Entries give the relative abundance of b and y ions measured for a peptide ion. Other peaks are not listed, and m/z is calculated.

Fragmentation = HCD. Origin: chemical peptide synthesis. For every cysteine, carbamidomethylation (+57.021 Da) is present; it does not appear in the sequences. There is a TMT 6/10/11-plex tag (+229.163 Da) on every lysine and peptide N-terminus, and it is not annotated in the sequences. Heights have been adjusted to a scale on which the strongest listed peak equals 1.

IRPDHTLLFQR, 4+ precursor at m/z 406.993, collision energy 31
356.221[1.000] b4++
450.246[0.930] y3
563.330[0.820] y4
424.751[0.610] b5++
475.274[0.500] b6++
531.817[0.360] b7++
303.178[0.260] y2
175.119[0.240] y1
283.503[0.130] b5+++
317.185[0.100] b6+++
676.414[0.090] y5
588.359[0.070] b8++
711.435[0.070] b4
225.627[0.040] y3++
457.764[0.040] y7++
250.181[0.020] b2++
282.169[0.020] y4++
777.462[0.010] y6
848.494[0.010] b5
949.542[0.010] b6

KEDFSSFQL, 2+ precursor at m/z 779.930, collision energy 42
533.303[1.000] b5++
576.819[0.760] b6++
831.498[0.520] b3
489.787[0.480] b4++
132.102[0.280] y1
587.428[0.280] b1
260.160[0.120] y2
650.353[0.120] b7++
978.566[0.120] b4
1065.598[0.120] b5
1152.630[0.120] b6
714.382[0.080] b8++
716.471[0.080] b2

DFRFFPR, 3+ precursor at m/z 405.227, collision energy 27
435.243[1.000] y6++
345.197[0.480] b1
272.172[0.040] y2
324.687[0.040] b3++
566.309[0.040] y4
419.240[0.030] y3
471.755[0.030] b5++
175.119[0.020] y1
398.221[0.010] b4++

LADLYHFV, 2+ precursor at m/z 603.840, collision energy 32
805.466[1.000] b5
471.766[0.650] b6++
642.402[0.430] b4
529.318[0.300] b3
402.214[0.170] y3
265.155[0.140] y2
545.300[0.120] b7++
942.525[0.050] b6
343.254[0.030] b1
414.291[0.020] b2
565.277[0.010] y4
678.361[0.010] y5

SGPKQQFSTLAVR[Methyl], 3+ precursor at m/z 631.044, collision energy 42
189.135[1.000] y1
317.202[0.240] b1
542.829[0.240] b6++
710.403[0.210] b9++
414.771[0.200] b4++
478.800[0.200] b5++
660.404[0.190] y6
374.224[0.170] b2
659.880[0.160] b8++
616.364[0.120] b7++
807.472[0.100] y7
766.945[0.090] b10++
359.240[0.070] y3
787.964[0.070] y12++
802.464[0.070] b11++
935.531[0.070] y8
472.324[0.060] y4
288.203[0.050] y2
573.372[0.050] y5
759.454[0.050] y11++
1063.589[0.050] y9
287.190[0.020] y5++
1419.800[0.020] b9
1420.847[0.020] y10
851.998[0.010] b12++
956.593[0.010] b5